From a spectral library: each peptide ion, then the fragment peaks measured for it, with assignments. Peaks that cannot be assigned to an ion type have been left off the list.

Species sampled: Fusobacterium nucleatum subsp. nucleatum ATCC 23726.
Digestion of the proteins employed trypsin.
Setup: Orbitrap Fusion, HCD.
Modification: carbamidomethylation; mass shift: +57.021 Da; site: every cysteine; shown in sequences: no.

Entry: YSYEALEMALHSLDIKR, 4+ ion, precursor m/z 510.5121
157.13[13] "internal AL-CO"; 173.09[5] "internal EA-CO"; 175.09[6] "internal MA-CO"
175.12[32] "y1"; 185.13[10] "internal AL"; 200.14[10] "y3-NH3++"
201.09[10] "internal EA"; 203.09[6] "internal MA"; 208.65[16] "y3++"
215.14[8] "internal LE-CO"; 223.11[94] "a2"; 225.10[6] "internal HS"
233.09[10] "b2-H2O"; 243.13[10] "internal LE"; 251.10[34] "b2"
251.15[12] "internal LH"; 261.09[6] "internal EM"; 265.12[26] "internal YE-CO"
293.11[29] "internal YE"; 303.21[19] "y2"; 314.12[7] "internal EMA-H2O"
314.17[10] "internal EAL"; 322.19[7] "internal ALH"; 332.13[10] "internal EMA"
362.14[6] "internal SYE-H2O"; 364.15[15] "internal YEA"; 380.15[13] "internal SYE"
396.16[11] "b3-H2O"; 416.30[35] "y3"; 425.75[14] "y7-H2O++"
434.75[52] "y7++"; 445.21[5] "internal ALEM"; 451.18[12] "internal SYEA"
453.21[7] "internal HSLD"; 491.30[11] "y8++"; 526.82[17] "y9++"
531.33[15] "y4"; 543.21[6] "b4"; 592.34[26] "y10++"
644.41[22] "y5"; 647.85[17] "y11-H2O++"; 656.86[20] "y11++"
731.44[100] "y6"; 748.92[6] "y13++"; 749.42[10] "y13++ isotope"
813.44[7] "y14++"; 851.48[7] "y7-NH3"; 868.50[76] "y7"
981.59[24] "y8"; 1052.62[21] "y9"; 1183.66[9] "y10"
1312.70[5] "y11"
Confidence: 99%

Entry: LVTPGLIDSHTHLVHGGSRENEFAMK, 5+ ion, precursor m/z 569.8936
171.11[23] "internal GL"; 185.17[100] "a2"; 199.11[12] "internal TP"
201.12[9] "internal VT"; 213.16[54] "b2"; 223.16[18] "internal HL-CO"
249.12[31] "internal EF-CO"; 251.15[56] "internal HL"; 256.13[11] "internal TPG"
268.17[25] "internal PGL"; 277.12[13] "internal EF"; 278.15[24] "y2"
314.21[10] "b3"; 349.19[10] "y3"; 454.88[9] "y12+++"
613.29[15] "y11++"; 679.67[24] "y18+++"; 681.82[30] "y12++"
718.01[16] "y19+++"; 731.35[17] "y13++"; 755.70[18] "y20+++"
787.89[14] "y14++"; 812.40[26] "y22+++"; 856.42[24] "y15++"
906.95[19] "y16++"; 1018.99[11] "y18++"; 1076.50[11] "y19++"
1225.57[13] "y11"; 1362.62[11] "y12"
Confidence: 99%